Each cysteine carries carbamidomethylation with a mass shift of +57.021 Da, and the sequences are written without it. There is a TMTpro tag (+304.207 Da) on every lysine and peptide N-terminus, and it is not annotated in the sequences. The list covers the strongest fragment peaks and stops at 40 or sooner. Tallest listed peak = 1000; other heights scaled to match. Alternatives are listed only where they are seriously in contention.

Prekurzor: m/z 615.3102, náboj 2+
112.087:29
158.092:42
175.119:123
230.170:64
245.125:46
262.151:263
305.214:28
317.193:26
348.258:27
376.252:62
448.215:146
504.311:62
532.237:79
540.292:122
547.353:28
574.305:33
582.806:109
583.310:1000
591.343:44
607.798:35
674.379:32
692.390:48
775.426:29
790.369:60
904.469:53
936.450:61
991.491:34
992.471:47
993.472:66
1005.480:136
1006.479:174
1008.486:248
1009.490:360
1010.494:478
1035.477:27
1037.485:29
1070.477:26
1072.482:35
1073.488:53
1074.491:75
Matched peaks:
mz,ion
175.119,y1
262.151,y2
376.252,b1
504.311,b3
591.343,b4
692.390,b5
158.092,y1-NH3
245.125,y2-NH3
790.369,y8-CH4SO
674.379,b5-H2O
775.426,b6-CH4SO
904.469,b7-CH4SO
1037.485,b8-H2O
348.258,a1
583.310,parent-CH4SO²⁺
112.087,imm(R-NH3)
305.214,cleaved tag
Candidate: AGASTM[Oxidation]ESR
Conf.: near certain
PTMs: oxidation on M6; Mass error: +1.3 ppm; Matched intensity: 45%; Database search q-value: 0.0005; Stretches of unproven order: G2-A3, M6-E7

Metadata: This sample is of Arabidopsis thaliana origin. Recorded for this sample: material: seedlings; medium: MS solid medium. Cleavage enzyme: trypsin. For these measurements the instrument was Q Exactive HF and fragmentation was done by HCD.